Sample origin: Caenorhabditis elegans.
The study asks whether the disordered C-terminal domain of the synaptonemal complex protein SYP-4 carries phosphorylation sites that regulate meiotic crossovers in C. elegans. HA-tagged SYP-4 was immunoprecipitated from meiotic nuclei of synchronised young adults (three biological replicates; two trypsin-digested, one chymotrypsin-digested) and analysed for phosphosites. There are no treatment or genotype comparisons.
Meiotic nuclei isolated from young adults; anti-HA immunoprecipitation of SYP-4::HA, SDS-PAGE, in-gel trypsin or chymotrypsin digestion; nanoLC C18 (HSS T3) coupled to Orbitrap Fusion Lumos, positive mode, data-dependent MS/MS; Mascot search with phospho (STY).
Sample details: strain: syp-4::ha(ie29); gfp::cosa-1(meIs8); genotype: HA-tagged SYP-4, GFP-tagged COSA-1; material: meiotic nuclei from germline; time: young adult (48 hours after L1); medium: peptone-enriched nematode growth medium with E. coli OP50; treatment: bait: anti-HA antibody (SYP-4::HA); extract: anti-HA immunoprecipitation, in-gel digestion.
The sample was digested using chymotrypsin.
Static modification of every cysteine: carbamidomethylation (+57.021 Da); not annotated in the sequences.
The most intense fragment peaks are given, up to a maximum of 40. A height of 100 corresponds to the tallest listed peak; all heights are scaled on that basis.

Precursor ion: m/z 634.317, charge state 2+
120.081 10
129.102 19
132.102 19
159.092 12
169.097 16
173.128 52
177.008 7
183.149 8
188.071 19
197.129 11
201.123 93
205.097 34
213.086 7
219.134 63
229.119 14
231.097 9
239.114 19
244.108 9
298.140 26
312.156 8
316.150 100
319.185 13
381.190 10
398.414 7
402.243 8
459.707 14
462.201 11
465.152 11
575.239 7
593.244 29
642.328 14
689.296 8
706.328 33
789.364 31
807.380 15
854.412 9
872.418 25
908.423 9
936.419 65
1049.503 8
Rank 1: KM[Oxidation]ADMLTEISL, 95%
Mods: oxidation on M2
Monoisotopic mass: 1266.6200 Da
Source protein: Probable glutaryl-CoA dehydrogenase, mitochondrial (F54D5.7, Q20772)
Protein positions: 309-319
Protein's organism: Caenorhabditis elegans
Measured neutral mass: 1266.619 Da
Peak assignments: 201.12: y2-H2O; 936.42: b8; 219.13: y2; 706.33: b6; 789.36: b7-H2O; 593.24: b5; 872.42: b8-CH4SO; 132.10: y1; 807.38: b7; 459.71: b8-H2O++; 642.33: b6-CH4SO; 465.15: int(M[Oxidation]ADM); 462.20: b4; 231.10: int(TE); 908.42: a8; 689.30: b6-NH3; 1049.50: b9; 575.24: b5-H2O; 213.09: int(TE-H2O)